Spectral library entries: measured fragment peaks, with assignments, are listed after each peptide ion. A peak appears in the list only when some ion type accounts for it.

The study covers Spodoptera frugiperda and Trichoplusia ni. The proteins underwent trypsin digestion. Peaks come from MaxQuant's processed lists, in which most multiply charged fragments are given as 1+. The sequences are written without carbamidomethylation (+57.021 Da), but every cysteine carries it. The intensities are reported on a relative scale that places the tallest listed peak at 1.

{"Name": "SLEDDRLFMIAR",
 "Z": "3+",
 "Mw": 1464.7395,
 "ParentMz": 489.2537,
 "moz": [120.081, 173.129, 175.119, 201.124, 229.130, 246.156, 330.166, 359.240, 637.349, 750.432, 906.534, 1021.561, 1136.589, 1247.619, 1265.631, 1378.713],
 "height": [0.03, 0.45, 0.06, 0.06, 0.02, 0.01, 0.02, 0.03, 0.06, 0.04, 0.11, 0.47, 0.22, 0.19, 1.00, 0.07],
 "ann": ["Imm-F", "a2", "y1", "b2", "y2-NH3", "y2", "b3", "y3", "y5", "y6", "y7", "y8", "y9", "y10-H2O", "y10", "y11"]}
Chance of being right: 0.99

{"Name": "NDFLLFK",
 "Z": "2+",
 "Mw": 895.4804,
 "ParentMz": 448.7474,
 "moz": [120.081, 129.102, 130.086, 147.113, 202.082, 230.077, 276.171, 294.182, 374.246, 376.187, 377.145, 407.265, 520.348, 667.422, 782.445],
 "height": [0.41, 0.23, 0.14, 0.55, 0.18, 0.18, 0.08, 1.00, 0.08, 0.15, 0.07, 0.70, 0.51, 0.22, 0.08],
 "ann": ["Imm-F", "y1-H2O", "y1-NH3", "y1", "a2", "b2", "y2-H2O", "y2", "internal FLL", "internal DFL", "b3", "y3", "y4", "y5", "y6"]}
Chance of being right: 0.99